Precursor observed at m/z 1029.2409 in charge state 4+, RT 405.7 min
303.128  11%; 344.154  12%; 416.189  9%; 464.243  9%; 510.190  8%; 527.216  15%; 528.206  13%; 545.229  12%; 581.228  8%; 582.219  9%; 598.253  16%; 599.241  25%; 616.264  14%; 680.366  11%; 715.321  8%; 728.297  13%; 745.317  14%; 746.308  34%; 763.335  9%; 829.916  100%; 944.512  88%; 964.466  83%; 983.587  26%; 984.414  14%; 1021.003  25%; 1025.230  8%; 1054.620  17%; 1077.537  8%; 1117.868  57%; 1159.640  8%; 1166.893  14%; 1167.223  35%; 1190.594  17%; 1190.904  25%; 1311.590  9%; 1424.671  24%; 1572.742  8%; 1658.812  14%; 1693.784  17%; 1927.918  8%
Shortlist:
* SNTGGQAFPQC[Carbamidomethyl]VFDHWQILPGDPSDEASKPGQVVSTTR [very likely, 90%]
Modified residues: carbamidomethylation on C11
Elemental formula: C178H269N51O60S
Error: +1.4 ppm
Matched intensity: 75%
Observed mass: 4112.934 Da
Order not fixed by the main ion series: S1-T3, G4-Q6, P9-Q17, P20-D22, P23-D25, E26-A27, S28-K29, P30-V34, S35-R38
Fragment ions: 464.243 is y4, 944.512 is y9, 1159.640 is y11, 680.366 is y13++, 1658.812 is y16, 829.916 is y16++, 1927.918 is y19, 964.466 is y19++, 1021.003 is y20++, 1077.537 is y21++, 1117.868 is y30+++, 1166.893 is y31+++, 303.128 is b3, 545.229 is b6, 616.264 is b7, 763.335 is b8, 527.216 is b6-H2O, 528.206 is b6-NH3, 598.253 is b7-H2O, 599.241 is b7-NH3, 745.317 is b8-H2O, 746.308 is b8-NH3, 1311.590 is b24-H2O++, 344.154 is internal TGGQ, 1167.223 is y31+++ iso1

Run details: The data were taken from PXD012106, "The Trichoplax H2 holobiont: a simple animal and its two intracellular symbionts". The sample was sourced from Trichoplax sp. H2. Experimental condition: material: whole animals. The digestion used trypsin. Mass spectrometer: Q Exactive. Fragmentation method: HCD.